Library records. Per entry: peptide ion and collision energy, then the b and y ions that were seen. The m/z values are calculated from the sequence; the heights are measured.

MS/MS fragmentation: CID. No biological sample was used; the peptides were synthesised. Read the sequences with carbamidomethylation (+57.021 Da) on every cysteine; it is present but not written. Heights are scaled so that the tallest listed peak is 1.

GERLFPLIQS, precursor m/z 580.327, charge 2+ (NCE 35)
926.546:0.36 = b8
813.462:0.09 = b7
704.398:0.02 = y6
700.378:0.01 = b6
603.325:0.32 = b5
557.329:0.34 = y5
527.806:1.00 = b9^2
463.777:0.22 = b8^2
456.257:0.04 = b4
347.193:0.03 = y3
234.108:0.10 = y2

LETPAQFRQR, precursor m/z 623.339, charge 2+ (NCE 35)
1071.558:0.09 = b9
1003.543:0.02 = y8
943.500:0.04 = b8
902.495:0.06 = y7
606.347:0.21 = y4
566.797:0.04 = y9^2
536.283:0.03 = b9^2
512.271:0.02 = b5
502.275:1.00 = y8^2
472.253:0.04 = b8^2
459.279:0.01 = y3
451.751:0.21 = y7^2
403.225:0.03 = y6^2
367.706:0.05 = y5^2
344.182:0.02 = b3
303.178:0.04 = y2
243.134:0.08 = b2

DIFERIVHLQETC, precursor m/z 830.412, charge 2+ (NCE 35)
1431.705:0.01 = y11
1380.727:0.07 = b11
1284.636:0.02 = y10
1251.684:0.22 = b10
1155.594:0.04 = y9
1123.626:0.74 = b9
1010.542:0.67 = b8
999.493:0.04 = y8
886.409:0.11 = y7
873.483:1.00 = b7
787.340:0.79 = y6
774.414:0.17 = b6
772.898:0.24 = y12^2
741.391:0.57 = b12^2
716.356:0.07 = y11^2
690.867:0.70 = b11^2
661.330:0.09 = b5
650.281:0.17 = y5
626.346:0.24 = b10^2
578.301:0.02 = y9^2
562.317:0.07 = b9^2
537.197:0.14 = y4
505.775:0.13 = b8^2
409.139:0.04 = y3
280.096:0.09 = y2

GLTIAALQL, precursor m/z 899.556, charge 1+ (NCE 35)
768.461:1.00 = b8
729.451:0.11 = y7
640.403:0.94 = b7
628.403:0.08 = y6
527.319:0.29 = b6
515.319:0.07 = y5
456.282:0.04 = b5
385.245:0.02 = b4
373.245:0.02 = y3

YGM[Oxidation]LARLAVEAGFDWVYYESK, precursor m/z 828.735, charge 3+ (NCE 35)
1795.884:0.01 = b16
1510.736:0.11 = b14
1493.658:0.05 = y12
1395.709:0.02 = b13
1364.616:0.16 = y11
1293.579:0.54 = y10
1248.641:0.11 = b12
1236.557:0.39 = y9
1191.619:0.16 = b11
1169.546:0.27 = b20^2
1161.067:0.06 = y20^2
1132.556:0.10 = y19^2
1126.030:0.33 = b19^2
1120.582:0.29 = b10
1089.489:0.73 = y8
1061.509:0.76 = b18^2
1059.039:0.13 = y18^2
1002.497:0.21 = y17^2
991.539:0.27 = b9
979.977:0.70 = b17^2
974.462:0.72 = y7
966.978:0.17 = y16^2
898.445:0.96 = b16^2
892.471:0.26 = b8
848.911:0.37 = b15^2
821.434:0.11 = b7
796.867:0.67 = y13^2
788.383:0.71 = y6
755.872:0.50 = b14^2
747.333:0.28 = y12^2
708.350:0.20 = b6
698.358:0.60 = b13^2
689.314:1.00 = y5
682.812:0.24 = y11^2
647.293:0.13 = y10^2
624.824:0.74 = b12^2
618.782:0.10 = y9^2
596.313:0.57 = b11^2
560.795:0.46 = b10^2
552.249:0.10 = b5
545.248:0.09 = y8^2
526.251:0.67 = y4
496.273:0.12 = b9^2
487.735:0.02 = y7^2
481.212:0.06 = b4
446.739:0.05 = b8^2
411.221:0.04 = b7^2
394.695:0.04 = y6^2
368.127:0.07 = b3
363.187:0.15 = y3
354.679:0.01 = b6^2
345.161:0.18 = y5^2
263.629:0.02 = y4^2
234.145:0.02 = y2

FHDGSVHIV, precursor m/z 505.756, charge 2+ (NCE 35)
893.426:0.02 = b8
780.342:0.27 = b7
726.378:0.62 = y7
643.283:0.06 = b6
611.351:0.11 = y6
467.298:0.02 = y4
457.183:0.02 = b4
447.217:0.94 = b8^2
432.222:0.27 = y8^2
400.162:0.10 = b3
390.675:1.00 = b7^2
368.229:0.07 = y3
285.135:0.51 = b2
231.170:0.08 = y2

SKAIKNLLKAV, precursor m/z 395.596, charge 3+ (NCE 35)
868.561:0.02 = b8
785.524:0.01 = y7
657.429:0.09 = y6
642.393:0.03 = b6
549.374:0.03 = y10^2
543.386:0.51 = y5
534.350:0.17 = b10^2
528.350:0.16 = b5
498.832:0.15 = b9^2
485.326:1.00 = y9^2
449.808:0.21 = y8^2
434.784:0.01 = b8^2
430.302:0.24 = y4
400.255:0.06 = b4
378.242:0.22 = b7^2
329.218:0.06 = y6^2
321.700:0.09 = b6^2
317.218:0.09 = y3
287.171:0.03 = b3
272.197:0.02 = y5^2
264.679:0.05 = b5^2
216.134:0.14 = b2
200.631:0.06 = b4^2
189.123:0.05 = y2
118.086:0.02 = y1

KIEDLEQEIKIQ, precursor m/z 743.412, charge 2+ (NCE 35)
1357.721:0.07 = y11
1339.747:0.08 = b11
1244.637:0.13 = y10
1226.663:0.36 = b10
1115.594:0.12 = y9
1098.568:0.76 = b9
1000.567:0.20 = y8
985.484:0.27 = b8
887.483:0.11 = y7
856.441:0.08 = b7
758.441:0.07 = y6
728.383:0.11 = b6
679.364:0.03 = y11^2
670.377:1.00 = b11^2
630.382:0.06 = y5
613.835:0.10 = b10^2
599.340:0.08 = b5
549.787:0.02 = b9^2
501.340:0.12 = y4
500.787:0.02 = y8^2
493.245:0.01 = b8^2
486.256:0.15 = b4
388.255:0.17 = y3
371.229:0.07 = b3
260.160:0.09 = y2
242.186:0.03 = b2

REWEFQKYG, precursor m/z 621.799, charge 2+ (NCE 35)
1086.489:0.01 = y8
1004.495:0.35 = b7
957.446:0.02 = y7
876.400:0.69 = b6
771.367:0.01 = y6
748.341:0.24 = b5
642.325:0.04 = y5
601.273:0.25 = b4
584.283:1.00 = b8^2
502.751:0.02 = b7^2
495.256:0.02 = y4
472.230:0.05 = b3
374.674:0.01 = b5^2
367.198:0.11 = y3
286.151:0.04 = b2
239.103:0.13 = y2

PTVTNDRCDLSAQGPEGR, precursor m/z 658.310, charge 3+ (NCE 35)
1330.606:0.03 = b12
1259.568:0.02 = b11
1172.536:0.04 = b10
1059.452:0.03 = b9
944.425:0.05 = b8
938.434:0.41 = y17^2
914.469:0.10 = y9
887.910:1.00 = y16^2
871.394:0.08 = b16^2
838.376:0.56 = y15^2
801.385:0.24 = y8
787.852:0.21 = y14^2
784.395:0.03 = b7
758.346:0.10 = b14^2
730.831:0.12 = y13^2
729.836:0.30 = b13^2
714.353:0.20 = y7
673.318:0.11 = y12^2
665.806:0.02 = b12^2
643.316:0.28 = y6
630.288:0.12 = b11^2
628.294:0.04 = b6
586.772:0.10 = b10^2
530.230:0.22 = b9^2
515.257:0.54 = y5
472.716:0.01 = b8^2
458.236:0.18 = y4
401.196:0.01 = y8^2
399.224:0.02 = b4
322.162:0.03 = y6^2
298.176:0.01 = b3
232.140:0.07 = y2
199.108:0.03 = b2

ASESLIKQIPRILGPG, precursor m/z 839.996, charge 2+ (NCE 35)
1506.900:0.02 = b14
1449.879:0.03 = b13
1336.795:0.03 = b12
1304.841:0.02 = y12
1223.711:0.02 = b11
1191.757:0.21 = y11
1078.673:0.64 = y10
1067.609:0.01 = b10
970.557:0.34 = b9
950.578:0.62 = y9
857.473:0.17 = b8
822.520:0.36 = y8
804.478:0.06 = y15^2
802.480:0.04 = b15^2
760.962:0.05 = y14^2
753.954:0.20 = b14^2
729.414:0.03 = b7
725.443:0.31 = b13^2
709.436:1.00 = y7
696.440:0.13 = y13^2
668.901:0.09 = b12^2
652.924:0.02 = y12^2
612.383:0.10 = y6
601.319:0.10 = b6
596.382:0.04 = y11^2
539.840:0.05 = y10^2
488.235:0.08 = b5
375.151:0.01 = b4

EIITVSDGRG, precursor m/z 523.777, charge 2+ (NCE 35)
917.505:0.01 = y9
804.421:0.20 = y8
758.393:0.02 = b7
691.337:0.38 = y7
643.366:0.03 = b6
590.289:0.23 = y6
556.334:0.09 = b5
491.221:1.00 = y5
486.261:0.29 = b9^2
457.266:0.07 = b4
404.189:0.10 = y4
402.714:0.10 = y8^2
356.218:0.06 = b3
346.172:0.01 = y7^2
289.162:0.06 = y3
243.134:0.11 = b2

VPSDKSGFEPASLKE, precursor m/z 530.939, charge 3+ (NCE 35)
947.447:0.12 = b9
746.370:0.94 = y14^2
722.378:0.35 = b14^2
697.844:1.00 = y13^2
671.336:0.03 = b7
658.330:0.21 = b13^2
654.328:0.09 = y12^2
644.361:0.44 = y6
614.314:0.06 = b6
601.788:0.06 = b12^2
558.272:0.03 = b11^2
547.309:0.06 = y5
522.753:0.09 = b10^2
476.271:0.15 = y4
474.227:0.29 = b9^2
460.740:0.06 = y8^2
399.187:0.06 = b4
389.239:0.03 = y3
322.684:0.35 = y6^2
276.155:0.03 = y2
197.128:0.06 = b2